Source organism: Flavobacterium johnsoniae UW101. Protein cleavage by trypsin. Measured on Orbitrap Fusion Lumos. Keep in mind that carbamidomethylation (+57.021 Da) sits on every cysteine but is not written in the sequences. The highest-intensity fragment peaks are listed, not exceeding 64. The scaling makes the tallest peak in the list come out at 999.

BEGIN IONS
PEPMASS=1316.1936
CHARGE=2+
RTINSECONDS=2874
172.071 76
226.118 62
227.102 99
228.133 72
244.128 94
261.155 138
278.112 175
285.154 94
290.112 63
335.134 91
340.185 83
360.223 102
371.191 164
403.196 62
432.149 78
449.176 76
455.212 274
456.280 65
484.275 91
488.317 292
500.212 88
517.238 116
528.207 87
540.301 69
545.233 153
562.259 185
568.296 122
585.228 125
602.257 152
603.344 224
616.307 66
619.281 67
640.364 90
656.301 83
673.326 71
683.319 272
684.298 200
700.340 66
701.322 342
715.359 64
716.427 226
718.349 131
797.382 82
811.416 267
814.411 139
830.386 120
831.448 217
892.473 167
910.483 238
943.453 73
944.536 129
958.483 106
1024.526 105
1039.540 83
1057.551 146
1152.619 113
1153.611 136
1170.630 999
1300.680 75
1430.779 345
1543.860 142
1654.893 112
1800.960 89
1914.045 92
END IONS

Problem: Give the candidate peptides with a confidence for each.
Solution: GNYNLGVLEQIIFPEIDIDKVNK (99%)

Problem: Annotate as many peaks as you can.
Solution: 261.155 = y2; 360.223 = y3; 488.317 = y4; 603.344 = y5; 716.427 = y6; 944.536 = y8; 1170.630 = y10; 1430.779 = y12; 1543.860 = y13; 1914.045 = y16; 172.071 = b2; 335.134 = b3; 449.176 = b4; 562.259 = b5; 619.281 = b6; 718.349 = b7; 1800.960 = b16; 244.128 = y2-NH3; 1152.619 = y10-H2O; 1153.611 = y10-NH3; 1300.680 = y11-NH3; 1654.893 = y14-NH3; 892.473 = y15-NH3^2; 432.149 = b4-NH3; 545.233 = b5-NH3; 602.257 = b6-NH3; 700.340 = b7-H2O; 701.322 = b7-NH3; 814.411 = b8-NH3; 943.453 = b9-NH3; 227.102 = int(PE); 228.133 = int(NL); 278.112 = int(NY); 285.154 = int(NLG); 340.185 = int(PEI); 371.191 = int(LEQ); 455.212 = int(PEID); 456.280 = int(IDKV); 484.275 = int(LEQI); 568.296 = int(PEIDI); 683.319 = int(PEIDID)

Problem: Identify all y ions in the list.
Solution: y2, y3, y4, y5, y6, y8, y10, y12, y13 and y16.

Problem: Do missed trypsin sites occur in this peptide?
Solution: 1, located after K20.

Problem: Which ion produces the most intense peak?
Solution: The peak at m/z 1170.630 belongs to y10, i.e. the last 10 residues (PEIDIDKVNK), charge 1+.

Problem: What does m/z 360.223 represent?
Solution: m/z 360.223 represents y3, namely the last 3 residues (VNK), charge 1+.